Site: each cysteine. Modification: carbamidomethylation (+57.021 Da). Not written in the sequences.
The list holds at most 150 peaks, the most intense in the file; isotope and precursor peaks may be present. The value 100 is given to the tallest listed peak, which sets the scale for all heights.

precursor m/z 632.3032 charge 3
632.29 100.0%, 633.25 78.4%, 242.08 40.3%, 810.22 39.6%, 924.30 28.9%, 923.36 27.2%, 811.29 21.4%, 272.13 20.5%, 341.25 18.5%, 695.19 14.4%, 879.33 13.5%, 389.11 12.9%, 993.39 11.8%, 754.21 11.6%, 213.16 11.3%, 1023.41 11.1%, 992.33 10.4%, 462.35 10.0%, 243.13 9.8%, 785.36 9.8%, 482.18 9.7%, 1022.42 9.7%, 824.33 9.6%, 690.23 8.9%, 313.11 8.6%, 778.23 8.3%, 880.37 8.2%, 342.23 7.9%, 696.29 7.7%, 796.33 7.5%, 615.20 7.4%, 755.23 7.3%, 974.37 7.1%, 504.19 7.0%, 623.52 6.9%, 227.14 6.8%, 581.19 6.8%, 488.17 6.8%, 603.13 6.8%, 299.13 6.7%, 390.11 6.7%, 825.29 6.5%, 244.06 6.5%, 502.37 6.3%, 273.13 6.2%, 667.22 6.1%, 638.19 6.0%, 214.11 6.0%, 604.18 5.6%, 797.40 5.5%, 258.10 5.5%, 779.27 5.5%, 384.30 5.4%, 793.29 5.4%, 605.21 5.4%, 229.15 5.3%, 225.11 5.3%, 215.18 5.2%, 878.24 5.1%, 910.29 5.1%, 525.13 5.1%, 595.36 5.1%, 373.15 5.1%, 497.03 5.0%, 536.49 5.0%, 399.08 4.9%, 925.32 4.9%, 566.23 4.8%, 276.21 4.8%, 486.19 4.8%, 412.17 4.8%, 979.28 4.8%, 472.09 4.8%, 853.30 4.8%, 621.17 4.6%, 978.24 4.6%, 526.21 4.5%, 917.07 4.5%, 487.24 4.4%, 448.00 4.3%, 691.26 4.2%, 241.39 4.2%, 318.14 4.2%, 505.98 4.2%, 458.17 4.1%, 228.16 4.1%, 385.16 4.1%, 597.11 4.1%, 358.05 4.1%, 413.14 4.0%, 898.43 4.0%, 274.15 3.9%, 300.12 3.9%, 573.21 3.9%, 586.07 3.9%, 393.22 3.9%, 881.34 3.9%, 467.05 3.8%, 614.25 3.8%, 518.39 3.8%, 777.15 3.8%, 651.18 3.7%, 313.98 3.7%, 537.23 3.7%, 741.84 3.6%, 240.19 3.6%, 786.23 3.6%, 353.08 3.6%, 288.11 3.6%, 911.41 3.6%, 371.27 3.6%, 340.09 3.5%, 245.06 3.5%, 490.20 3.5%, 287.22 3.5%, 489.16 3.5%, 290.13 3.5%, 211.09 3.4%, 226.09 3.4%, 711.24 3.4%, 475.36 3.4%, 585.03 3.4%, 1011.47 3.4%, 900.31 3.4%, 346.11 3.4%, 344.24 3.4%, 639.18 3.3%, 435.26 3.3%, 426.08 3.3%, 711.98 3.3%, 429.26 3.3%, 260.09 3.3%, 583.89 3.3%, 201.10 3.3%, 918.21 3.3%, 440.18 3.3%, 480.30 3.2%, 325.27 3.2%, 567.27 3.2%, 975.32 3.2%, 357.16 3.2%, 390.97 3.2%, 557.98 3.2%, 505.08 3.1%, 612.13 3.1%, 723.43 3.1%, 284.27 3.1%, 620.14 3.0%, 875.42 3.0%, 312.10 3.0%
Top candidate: IVSHSGGWPGYSTM(+15.99)MIR, 50%; or IVSHSGGWPGYSTMM(+15.99)IR, 40%
Positional isomers that this scan does not fully resolve.
Assignments, assuming the first: 272.13 a3, 754.21 y6, 213.16 b2, 824.33 b8, 755.23 y6 13C, 974.37 y8, 581.19 b6, 825.29 b8 13C, 667.22 y5, 638.19 b7, 566.23 y4, 288.11 y2, 639.18 b7 13C, 975.32 y8 13C

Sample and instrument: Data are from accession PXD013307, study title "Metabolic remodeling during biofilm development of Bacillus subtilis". This sample is of Bacillus subtilis subsp. subtilis NCIB 3610 = ATCC 6051 = DSM 10 origin. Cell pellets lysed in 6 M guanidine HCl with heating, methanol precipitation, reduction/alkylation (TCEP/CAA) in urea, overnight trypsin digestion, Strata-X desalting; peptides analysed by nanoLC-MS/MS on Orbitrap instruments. Sample conditions: strain: NCIB 3610; material: pellicle biofilm cells; time: 32 h. Cleaved with trypsin. The method of fragmentation was HCD. Expect fragment mass errors of up to 0.5 m/z.